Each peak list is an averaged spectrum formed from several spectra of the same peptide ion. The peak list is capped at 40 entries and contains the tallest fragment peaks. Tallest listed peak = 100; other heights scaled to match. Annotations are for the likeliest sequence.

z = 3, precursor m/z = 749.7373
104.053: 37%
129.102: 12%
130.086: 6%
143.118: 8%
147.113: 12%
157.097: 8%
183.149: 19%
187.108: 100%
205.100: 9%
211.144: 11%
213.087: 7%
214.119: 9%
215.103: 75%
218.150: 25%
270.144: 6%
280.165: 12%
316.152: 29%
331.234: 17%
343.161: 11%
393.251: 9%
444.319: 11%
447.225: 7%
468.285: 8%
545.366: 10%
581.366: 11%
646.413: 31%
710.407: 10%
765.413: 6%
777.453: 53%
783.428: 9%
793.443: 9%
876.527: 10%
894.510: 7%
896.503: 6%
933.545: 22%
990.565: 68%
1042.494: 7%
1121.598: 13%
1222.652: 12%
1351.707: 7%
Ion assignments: 147.11 (y1), 218.15 (y2), 331.23 (y3), 444.32 (y4), 545.37 (y5), 646.41 (y6), 777.45 (y7), 876.53 (y8), 933.55 (y9), 990.57 (y10), 1121.60 (y11), 1222.65 (y12), 1351.71 (y13), 215.10 (b2), 316.15 (b3), 783.43 (b8), 896.50 (b9), 129.10 (y1-18), 130.09 (y1-17), 765.41 (b8-18), 187.11 (a2), 157.10 (GV internal), 183.15 (PL-28 internal), 211.14 (PL internal), 214.12 (GGV internal), 447.23 (MTTL internal), 468.29 (PLSLG internal), 581.37 (PLSLGI internal), 104.05 (imm(M))
Top candidate: DVTPLSLGIETMGGVMTTLIAK [secure]
Modified residues: none | Calculated monoisotopic mass: 2246.1902 Da | Source protein: Chaperone protein DnaK (dnaK, P0A6Y8) | Organism: Escherichia coli | Residues whose order the peaks leave open: D1-V2, P4-G8

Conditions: The biological material was derived from Escherichia coli. The spectra were recorded with HCD fragmentation.